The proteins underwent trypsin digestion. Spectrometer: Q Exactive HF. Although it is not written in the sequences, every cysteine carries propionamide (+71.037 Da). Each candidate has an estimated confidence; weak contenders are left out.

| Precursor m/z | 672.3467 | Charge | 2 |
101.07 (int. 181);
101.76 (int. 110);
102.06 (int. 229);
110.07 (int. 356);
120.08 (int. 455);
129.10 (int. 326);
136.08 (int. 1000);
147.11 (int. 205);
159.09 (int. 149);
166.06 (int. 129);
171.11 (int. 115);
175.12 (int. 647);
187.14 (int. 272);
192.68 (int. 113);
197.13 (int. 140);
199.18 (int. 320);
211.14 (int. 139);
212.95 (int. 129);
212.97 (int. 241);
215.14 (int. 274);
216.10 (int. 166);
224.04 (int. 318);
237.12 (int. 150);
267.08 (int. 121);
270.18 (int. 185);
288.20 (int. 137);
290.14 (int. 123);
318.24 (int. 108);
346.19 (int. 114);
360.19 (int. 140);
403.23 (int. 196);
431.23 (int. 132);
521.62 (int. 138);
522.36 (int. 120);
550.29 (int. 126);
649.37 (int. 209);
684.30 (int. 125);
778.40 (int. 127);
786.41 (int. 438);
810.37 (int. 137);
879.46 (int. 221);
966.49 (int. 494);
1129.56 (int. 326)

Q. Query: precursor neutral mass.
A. 1342.679 Da, found by subtracting 1.00728 from the m/z and multiplying the difference by 2.

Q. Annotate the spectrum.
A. 175.12 y1 | 290.14 y2 | 403.23 y3 | 550.29 y4 | 649.37 y5 | 778.40 y6 | 879.46 y7 | 966.49 y8 | 1129.56 y9 | 215.14 b2 | 431.23 y7-H2O++ | 197.13 b2-H2O | 360.19 b3-H2O | 187.14 a2 | 102.06 imm E | 120.08 imm F | 136.08 imm Y

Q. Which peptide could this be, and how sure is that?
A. LTYSTEVFLDR
Confidence in the match: 99%

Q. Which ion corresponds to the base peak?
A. Peak at m/z 136.08, assigned imm Y: the immonium ion of tyrosine.

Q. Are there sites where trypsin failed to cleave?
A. No, none.